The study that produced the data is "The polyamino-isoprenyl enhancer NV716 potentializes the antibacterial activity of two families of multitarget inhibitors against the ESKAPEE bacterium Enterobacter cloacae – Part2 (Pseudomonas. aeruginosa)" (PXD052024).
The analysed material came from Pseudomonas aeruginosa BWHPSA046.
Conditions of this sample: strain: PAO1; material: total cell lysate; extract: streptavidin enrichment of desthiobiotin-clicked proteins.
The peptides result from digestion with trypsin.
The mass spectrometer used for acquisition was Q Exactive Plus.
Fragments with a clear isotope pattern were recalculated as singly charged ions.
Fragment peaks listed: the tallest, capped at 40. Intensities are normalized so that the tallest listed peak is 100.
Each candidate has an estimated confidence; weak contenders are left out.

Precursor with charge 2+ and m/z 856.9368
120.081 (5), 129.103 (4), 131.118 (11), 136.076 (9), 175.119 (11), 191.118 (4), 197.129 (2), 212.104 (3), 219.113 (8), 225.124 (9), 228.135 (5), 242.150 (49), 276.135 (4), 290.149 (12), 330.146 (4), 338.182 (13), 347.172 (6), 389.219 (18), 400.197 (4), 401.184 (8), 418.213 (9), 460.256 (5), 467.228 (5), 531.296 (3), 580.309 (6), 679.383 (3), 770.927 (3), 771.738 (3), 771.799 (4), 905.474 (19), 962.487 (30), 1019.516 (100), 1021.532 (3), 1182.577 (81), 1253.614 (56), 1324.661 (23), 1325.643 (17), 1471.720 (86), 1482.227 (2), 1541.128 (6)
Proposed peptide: IQFAAYGGPEVLEYR (confidence 99%)
PTMs: none | Molecular formula: C80H117N19O23 | Theoretical neutral mass: 1711.8570 Da | Organism: Pseudomonas aeruginosa | Stretches of unproven order: I1-Q2, P9-E10
Peak assignments: immonium F at 120.081 | immonium Y at 136.076 | y1 at 175.119 | internal FA-CO at 191.118 | internal GGP at 212.104 | internal FA at 219.113 | b2-NH3 at 225.124 | b2 at 242.150 | internal QF at 276.135 | internal FAA at 290.149 | y2 at 338.182 | internal QFA at 347.172 | b3 at 389.219 | b4 at 460.256 | y3 at 467.228 | b5 at 531.296 | y4 at 580.309 | y5 at 679.383 | y7 at 905.474 | y8 at 962.487 | y9 at 1019.516 | y10 at 1182.577 | y11 at 1253.614 | y12 at 1324.661 | y13 at 1471.720